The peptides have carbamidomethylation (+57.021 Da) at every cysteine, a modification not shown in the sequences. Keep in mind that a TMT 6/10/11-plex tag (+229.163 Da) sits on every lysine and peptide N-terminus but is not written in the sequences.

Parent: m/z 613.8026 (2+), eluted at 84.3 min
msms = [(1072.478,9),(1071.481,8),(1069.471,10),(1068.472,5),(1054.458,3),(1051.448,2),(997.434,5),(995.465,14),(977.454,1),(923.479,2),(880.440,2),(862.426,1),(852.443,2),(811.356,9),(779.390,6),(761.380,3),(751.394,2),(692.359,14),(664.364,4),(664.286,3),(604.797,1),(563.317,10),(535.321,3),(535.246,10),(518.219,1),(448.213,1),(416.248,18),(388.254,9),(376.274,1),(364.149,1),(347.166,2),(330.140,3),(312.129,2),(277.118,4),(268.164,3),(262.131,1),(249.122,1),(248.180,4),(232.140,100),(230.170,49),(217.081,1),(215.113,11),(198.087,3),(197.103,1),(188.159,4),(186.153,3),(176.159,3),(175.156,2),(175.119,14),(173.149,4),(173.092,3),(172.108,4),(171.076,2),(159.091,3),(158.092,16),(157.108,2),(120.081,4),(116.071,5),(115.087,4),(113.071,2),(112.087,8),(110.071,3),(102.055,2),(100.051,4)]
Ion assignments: y2 (232.140); intact tag (230.170); b1 (416.248); y1-NH3 (158.092); b6 (995.465); b3 (692.359); y1 (175.119); y2-NH3 (215.113); b2 (563.317); y5 (535.246); a1 (388.254); y7 (811.356); imm R-NH3 (112.087); b4 (779.390); imm F (120.081); a3 (664.364); int(FE) (277.118); a2 (535.321); y3-NH3 (330.140); y6 (664.286); imm W (159.091); b4-H2O (761.380); imm E (102.055); y3 (347.166); a5 (852.443); b5 (880.440); a4 (751.394); y1-H2O (157.108); y5-NH3 (518.219); int(FE-CO) (249.122); parent-H2O²⁺ (604.797); b5-H2O (862.426); int(ES) (217.081); y4 (448.213); int(FES) (364.149); b6-H2O (977.454)
Putative IDs:
- WFESTDGR (confidence 0.99)
Modifications: only the fixed ones | Chemical formula: C52[13C]4H80N13[15N]O17 | Monoisotopic mass: 1225.5930 Da | Share of listed intensity explained: 76% | Bonds covered: 7 of 7 | Source protein: TRIO and F-actin-binding protein (Triobp, Q99KW3) | Protein's organism: Mus musculus | Order not shown by the fragments: none

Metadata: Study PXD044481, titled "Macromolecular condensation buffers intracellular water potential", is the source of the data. The biological source of the sample is Mus musculus. Sample conditions: material: primary lung fibroblasts; tmt channels: control, hypoosmotic, hyperosmotic, low temperature, high temperature (duplicates) mixed in one run. Enzyme used for proteolysis: trypsin. Spectra were recorded on Q Exactive using HCD fragmentation.